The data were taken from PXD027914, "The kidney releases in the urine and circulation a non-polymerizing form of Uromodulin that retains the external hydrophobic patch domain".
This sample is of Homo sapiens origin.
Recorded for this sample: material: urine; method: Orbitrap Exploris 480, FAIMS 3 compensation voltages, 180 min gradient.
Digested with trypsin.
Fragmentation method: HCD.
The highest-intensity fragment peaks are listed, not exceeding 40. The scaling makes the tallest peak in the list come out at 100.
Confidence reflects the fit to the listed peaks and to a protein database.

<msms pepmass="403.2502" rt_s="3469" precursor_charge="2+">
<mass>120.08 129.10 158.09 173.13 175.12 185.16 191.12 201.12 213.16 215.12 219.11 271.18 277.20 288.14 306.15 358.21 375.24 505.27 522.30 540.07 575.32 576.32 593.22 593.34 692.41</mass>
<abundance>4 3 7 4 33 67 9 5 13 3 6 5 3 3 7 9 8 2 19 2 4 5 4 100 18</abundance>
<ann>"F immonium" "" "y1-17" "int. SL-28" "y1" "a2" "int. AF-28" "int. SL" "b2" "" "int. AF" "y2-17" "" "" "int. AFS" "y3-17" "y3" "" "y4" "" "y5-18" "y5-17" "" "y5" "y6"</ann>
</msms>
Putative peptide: LVAFSLR
Confidence: 0.99
Chemical formula: C38H64N10O9; Explained intensity: 94%; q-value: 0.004; Protein match: Vitelline membrane outer layer protein 1 homolog (VMO1, Q7Z5L0); Residues: 120-126; Neutral mass: 804.486 Da; Peptide ends: one end was not made by the enzyme; Order taken from the database: S5-L6